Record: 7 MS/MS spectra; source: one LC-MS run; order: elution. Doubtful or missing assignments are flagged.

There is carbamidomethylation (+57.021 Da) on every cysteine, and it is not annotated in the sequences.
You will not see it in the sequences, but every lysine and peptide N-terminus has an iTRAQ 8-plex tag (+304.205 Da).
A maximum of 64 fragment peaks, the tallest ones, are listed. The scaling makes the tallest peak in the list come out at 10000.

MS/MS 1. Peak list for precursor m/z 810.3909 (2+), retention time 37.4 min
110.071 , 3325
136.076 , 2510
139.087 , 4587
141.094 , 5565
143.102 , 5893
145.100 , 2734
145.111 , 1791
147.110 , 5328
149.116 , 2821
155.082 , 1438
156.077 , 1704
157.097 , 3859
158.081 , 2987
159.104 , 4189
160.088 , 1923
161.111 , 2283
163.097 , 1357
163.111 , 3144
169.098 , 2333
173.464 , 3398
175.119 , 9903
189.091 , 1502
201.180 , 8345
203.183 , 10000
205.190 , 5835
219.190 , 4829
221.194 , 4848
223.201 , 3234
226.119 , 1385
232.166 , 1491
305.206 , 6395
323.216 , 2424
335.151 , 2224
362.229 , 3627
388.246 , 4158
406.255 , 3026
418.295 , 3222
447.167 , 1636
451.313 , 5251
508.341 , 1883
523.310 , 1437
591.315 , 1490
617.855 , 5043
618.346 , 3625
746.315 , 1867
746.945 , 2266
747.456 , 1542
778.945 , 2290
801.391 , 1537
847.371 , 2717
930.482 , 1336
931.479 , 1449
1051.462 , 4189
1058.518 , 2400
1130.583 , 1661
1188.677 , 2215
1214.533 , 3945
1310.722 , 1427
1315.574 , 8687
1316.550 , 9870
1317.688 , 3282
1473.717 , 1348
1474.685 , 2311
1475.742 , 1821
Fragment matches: 175.119 (y1 +R) | 746.315 (y6) | 847.371 (y7 +T) | 1051.462 (y9 +GF) | 1214.533 (y10 +Y) | 406.255 (b1 +T) | 931.479 (b6) | 447.167 (y3-NH3) | 801.391 (p-H2O 2+) | 136.076 (imm. Y)
Suggested sequence: TYGFTGPQCER
Probability: 0.99
Could also be: none found
Neutral mass: 1618.767 Da

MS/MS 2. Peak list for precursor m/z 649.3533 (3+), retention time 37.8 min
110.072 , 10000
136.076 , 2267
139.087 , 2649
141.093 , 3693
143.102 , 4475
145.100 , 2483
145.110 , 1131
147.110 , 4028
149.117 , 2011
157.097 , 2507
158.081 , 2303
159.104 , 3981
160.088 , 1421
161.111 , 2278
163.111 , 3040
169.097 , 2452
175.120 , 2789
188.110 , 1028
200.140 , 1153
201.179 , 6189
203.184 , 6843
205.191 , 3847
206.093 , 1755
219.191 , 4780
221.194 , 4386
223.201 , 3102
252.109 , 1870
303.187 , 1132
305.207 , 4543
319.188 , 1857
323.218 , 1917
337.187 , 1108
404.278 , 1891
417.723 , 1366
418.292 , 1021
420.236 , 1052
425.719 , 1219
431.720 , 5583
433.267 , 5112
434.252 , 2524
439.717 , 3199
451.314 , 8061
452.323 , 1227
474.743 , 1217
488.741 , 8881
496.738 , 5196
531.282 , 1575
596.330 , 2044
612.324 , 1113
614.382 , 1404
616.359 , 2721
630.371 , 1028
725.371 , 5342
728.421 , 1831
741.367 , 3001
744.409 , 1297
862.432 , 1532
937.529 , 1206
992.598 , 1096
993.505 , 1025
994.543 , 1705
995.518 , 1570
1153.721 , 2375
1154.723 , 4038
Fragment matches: no assignments
Suggested sequence: no reliable match
Neutral mass: 1945.038 Da

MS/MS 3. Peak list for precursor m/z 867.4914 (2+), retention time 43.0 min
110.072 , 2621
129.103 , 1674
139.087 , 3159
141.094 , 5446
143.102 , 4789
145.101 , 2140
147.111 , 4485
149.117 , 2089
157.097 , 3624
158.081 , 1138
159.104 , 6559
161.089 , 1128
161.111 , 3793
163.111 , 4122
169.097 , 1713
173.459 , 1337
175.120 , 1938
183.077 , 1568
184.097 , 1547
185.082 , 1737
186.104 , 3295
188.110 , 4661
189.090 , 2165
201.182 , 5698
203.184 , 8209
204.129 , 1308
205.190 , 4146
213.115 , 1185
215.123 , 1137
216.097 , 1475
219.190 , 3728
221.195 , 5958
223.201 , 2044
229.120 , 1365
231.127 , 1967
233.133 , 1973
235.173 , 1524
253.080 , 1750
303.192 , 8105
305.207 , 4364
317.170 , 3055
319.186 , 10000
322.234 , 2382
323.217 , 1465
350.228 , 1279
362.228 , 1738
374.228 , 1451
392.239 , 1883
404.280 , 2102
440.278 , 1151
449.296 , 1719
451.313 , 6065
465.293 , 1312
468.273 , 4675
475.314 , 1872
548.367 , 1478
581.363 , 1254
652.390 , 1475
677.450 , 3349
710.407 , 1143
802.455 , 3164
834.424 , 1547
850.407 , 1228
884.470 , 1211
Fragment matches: 451.313 (y1 +K) | 652.390 (y4 +GSG) | 468.273 (b1 +Y) | 581.363 (b2 +I) | 710.407 (b3 +E) | 884.470 (b5 +SS) | 440.278 (a1)
Suggested sequence: YIESSVVGSGK
Probability: 0.55
Could also be: none found
Neutral mass: 1732.968 Da

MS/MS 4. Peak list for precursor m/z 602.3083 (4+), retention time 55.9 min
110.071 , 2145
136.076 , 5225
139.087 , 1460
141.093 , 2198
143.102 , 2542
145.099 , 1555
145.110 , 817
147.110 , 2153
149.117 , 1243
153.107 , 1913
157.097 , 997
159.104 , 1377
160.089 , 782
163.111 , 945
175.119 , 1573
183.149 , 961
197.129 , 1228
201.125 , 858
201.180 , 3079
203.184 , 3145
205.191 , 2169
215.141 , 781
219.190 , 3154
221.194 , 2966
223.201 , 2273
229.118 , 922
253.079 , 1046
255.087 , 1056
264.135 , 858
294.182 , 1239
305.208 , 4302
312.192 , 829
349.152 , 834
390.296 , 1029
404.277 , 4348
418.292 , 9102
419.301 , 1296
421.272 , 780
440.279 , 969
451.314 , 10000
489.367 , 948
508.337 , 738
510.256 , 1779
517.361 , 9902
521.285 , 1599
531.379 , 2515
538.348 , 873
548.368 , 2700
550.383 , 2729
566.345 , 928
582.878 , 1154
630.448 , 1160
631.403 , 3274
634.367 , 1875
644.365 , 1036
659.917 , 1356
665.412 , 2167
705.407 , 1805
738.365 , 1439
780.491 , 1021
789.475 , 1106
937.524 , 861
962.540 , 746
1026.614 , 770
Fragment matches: no assignments
Suggested sequence: no reliable match
Neutral mass: 2405.204 Da

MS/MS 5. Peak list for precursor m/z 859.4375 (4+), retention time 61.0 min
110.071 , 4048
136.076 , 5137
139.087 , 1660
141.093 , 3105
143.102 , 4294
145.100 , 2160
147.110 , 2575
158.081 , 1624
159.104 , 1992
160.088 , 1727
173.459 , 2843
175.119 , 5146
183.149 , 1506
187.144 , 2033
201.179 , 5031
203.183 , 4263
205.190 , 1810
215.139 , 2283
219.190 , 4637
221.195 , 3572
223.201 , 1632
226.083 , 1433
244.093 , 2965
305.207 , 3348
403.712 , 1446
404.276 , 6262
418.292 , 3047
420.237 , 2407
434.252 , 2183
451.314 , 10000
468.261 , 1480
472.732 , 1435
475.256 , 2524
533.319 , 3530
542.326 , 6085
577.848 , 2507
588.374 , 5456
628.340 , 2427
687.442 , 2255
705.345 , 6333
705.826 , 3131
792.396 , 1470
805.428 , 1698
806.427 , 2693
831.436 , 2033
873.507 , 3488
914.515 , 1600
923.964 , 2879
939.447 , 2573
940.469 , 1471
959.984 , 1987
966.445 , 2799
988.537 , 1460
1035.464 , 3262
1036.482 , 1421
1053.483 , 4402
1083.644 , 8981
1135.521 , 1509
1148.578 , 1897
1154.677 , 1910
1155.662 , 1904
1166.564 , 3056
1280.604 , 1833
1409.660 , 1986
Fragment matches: 451.314 (y1 +K) | 588.374 (y2 +H) | 687.442 (y3 +V) | 873.507 (y5 +GE) | 1083.644 (y7 +PI) | 542.326 (y7 2+) | 1154.677 (y8 +A) | 577.848 (y8 2+) | 404.276 (b1 +V) | 533.319 (b2 +E) | 806.427 (b5 +GDT) | 966.445 (b6 +C) | 1053.483 (b7 +S) | 1166.564 (b8 +L) | 1280.604 (b9 +N) | 1409.660 (b10 +E) | 1035.464 (b7-H2O) | 187.144 (internal TI-CO) | 215.139 (internal TI) | 226.083 (internal NE-H2O) | 244.093 (internal NE) | 110.071 (imm. H) | 136.076 (imm. Y)
Suggested sequence: VEGDTCSLNEFTITGSTYAPIGEVHK via the M+1 peak
Probability: 0.98
Could also be: none found
Neutral mass: 3433.721 Da (M+1 peak)

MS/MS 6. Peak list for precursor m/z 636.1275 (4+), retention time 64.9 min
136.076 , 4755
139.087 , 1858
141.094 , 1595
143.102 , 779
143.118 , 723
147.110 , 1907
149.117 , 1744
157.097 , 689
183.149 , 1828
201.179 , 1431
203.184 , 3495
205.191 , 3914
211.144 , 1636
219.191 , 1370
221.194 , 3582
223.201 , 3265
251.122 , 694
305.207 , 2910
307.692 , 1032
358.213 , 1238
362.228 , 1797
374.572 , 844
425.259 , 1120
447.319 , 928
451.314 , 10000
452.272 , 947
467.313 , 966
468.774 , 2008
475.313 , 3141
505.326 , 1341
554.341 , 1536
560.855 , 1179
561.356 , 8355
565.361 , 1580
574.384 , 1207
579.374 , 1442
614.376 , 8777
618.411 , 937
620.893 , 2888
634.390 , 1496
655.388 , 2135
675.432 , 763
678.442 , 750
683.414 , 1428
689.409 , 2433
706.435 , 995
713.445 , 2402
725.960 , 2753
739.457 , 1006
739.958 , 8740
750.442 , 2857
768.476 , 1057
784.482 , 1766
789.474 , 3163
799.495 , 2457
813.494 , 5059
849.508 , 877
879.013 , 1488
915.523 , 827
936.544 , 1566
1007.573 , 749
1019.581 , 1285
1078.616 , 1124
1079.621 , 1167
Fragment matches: 451.314 (y1 +K) | 614.376 (y2 +Y) | 307.692 (y2 2+) | 713.445 (y3 +V) | 784.482 (y4 +A) | 915.523 (y5 +M) | 362.228 (b1 +G) | 475.313 (b2 +L) | 574.384 (b3 +V) | 689.409 (b4 +D) | 561.356 (b5 2+ +K) | 683.414 (b7 2+ +FP) | 739.958 (b8 2+ +L) | 813.494 (b9 2+ +F) | 879.013 (b10 2+ +M) | 447.319 (a2) | 183.149 (internal PL-CO) | 211.144 (internal PL) | 136.076 (imm. Y)
Suggested sequence: GLVDKFPLFMAVYK via the M+1 peak
Probability: 0.99
Could also be: none found
Neutral mass: 2540.481 Da (M+1 peak)

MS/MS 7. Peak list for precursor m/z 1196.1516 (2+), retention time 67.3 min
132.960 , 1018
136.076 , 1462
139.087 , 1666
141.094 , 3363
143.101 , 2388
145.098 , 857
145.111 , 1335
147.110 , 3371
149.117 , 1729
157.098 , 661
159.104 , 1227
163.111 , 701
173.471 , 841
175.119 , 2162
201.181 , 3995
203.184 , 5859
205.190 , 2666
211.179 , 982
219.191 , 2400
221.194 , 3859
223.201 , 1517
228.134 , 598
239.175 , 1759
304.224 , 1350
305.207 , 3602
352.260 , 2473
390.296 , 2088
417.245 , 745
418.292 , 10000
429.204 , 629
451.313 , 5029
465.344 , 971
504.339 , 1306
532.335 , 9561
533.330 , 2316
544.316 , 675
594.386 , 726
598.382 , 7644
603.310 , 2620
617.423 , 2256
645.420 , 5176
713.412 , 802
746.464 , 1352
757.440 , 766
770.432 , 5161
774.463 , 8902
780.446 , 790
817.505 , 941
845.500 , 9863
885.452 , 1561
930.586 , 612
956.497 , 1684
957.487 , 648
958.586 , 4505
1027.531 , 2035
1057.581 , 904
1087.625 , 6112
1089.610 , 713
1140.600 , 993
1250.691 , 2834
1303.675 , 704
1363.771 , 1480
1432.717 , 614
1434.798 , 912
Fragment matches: 451.313 (y1 +K) | 598.382 (y2 +F) | 713.412 (y3 +D) | 770.432 (y4 +G) | 885.452 (y5 +D) | 956.497 (y6 +A) | 1027.531 (y7 +A) | 1140.600 (y8 +L) | 1303.675 (y9 +Y) | 1432.717 (y10 +E) | 418.292 (b1 +L) | 532.335 (b2 +N) | 645.420 (b3 +L) | 774.463 (b4 +E) | 845.500 (b5 +A) | 958.586 (b6 +I) | 1087.625 (b7 +E) | 1250.691 (b8 +Y) | 1363.771 (b9 +L) | 1434.798 (b10 +A) | 757.440 (b4-NH3) | 390.296 (a1) | 504.339 (a2) | 617.423 (a3) | 746.464 (a4) | 817.505 (a5) | 930.586 (a6) | 228.134 (internal NL) | 136.076 (imm. Y)
Suggested sequence: LNLEAIEYLAADGDFK via the M+1 peak
Probability: 0.99
Could also be: none found
Taxon: Sus scrofa | Neutral mass: 2390.289 Da (M+1 peak)

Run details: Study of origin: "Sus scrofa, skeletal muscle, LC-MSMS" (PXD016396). Taxon: Sus scrofa domesticus. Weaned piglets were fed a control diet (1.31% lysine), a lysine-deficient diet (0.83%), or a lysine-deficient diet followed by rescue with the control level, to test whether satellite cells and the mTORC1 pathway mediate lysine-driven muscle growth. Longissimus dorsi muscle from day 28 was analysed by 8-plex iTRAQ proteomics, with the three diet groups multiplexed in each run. Sample conditions: run type: fraction series; strain: Duroc x Landrace x Large White crossbred; material: longissimus dorsi skeletal muscle; multiplexed diets: control (1.31% lysine), lysine deficiency (0.83% lysine), lysine rescue, pooled reference; fraction: 14. Digest: trypsin. The measurements used Orbitrap Fusion as the mass spectrometer and HCD for fragmentation.